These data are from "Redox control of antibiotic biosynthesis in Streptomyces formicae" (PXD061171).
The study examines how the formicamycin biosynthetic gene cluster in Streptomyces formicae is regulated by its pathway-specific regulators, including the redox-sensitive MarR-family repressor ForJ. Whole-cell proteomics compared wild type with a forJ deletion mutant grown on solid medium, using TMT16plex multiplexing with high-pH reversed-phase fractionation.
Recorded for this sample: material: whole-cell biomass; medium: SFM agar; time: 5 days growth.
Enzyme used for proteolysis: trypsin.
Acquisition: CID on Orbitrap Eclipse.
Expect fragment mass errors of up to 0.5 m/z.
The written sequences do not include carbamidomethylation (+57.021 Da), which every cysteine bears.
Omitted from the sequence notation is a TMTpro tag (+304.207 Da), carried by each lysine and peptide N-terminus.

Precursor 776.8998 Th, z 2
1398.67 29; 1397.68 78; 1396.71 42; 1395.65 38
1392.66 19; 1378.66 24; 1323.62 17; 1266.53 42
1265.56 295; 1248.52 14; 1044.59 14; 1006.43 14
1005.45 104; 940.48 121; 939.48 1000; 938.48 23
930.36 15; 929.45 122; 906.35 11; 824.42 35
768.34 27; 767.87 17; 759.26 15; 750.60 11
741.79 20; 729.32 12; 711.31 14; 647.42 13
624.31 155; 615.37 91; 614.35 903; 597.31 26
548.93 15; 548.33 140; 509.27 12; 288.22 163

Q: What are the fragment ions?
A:
  288.22 y2
  614.35 y5
  929.45 y8
  509.27 b2
  624.31 b3
  939.48 b6
  1265.56 b9
  1378.66 b10
  597.31 y5-NH3
  1248.52 b9-NH3
  615.37 y5 isotope
  930.36 y8 isotope
  940.48 b6 isotope
  1266.53 b9 isotope

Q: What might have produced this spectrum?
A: GFDSIDPNDLR (near certain, 99%)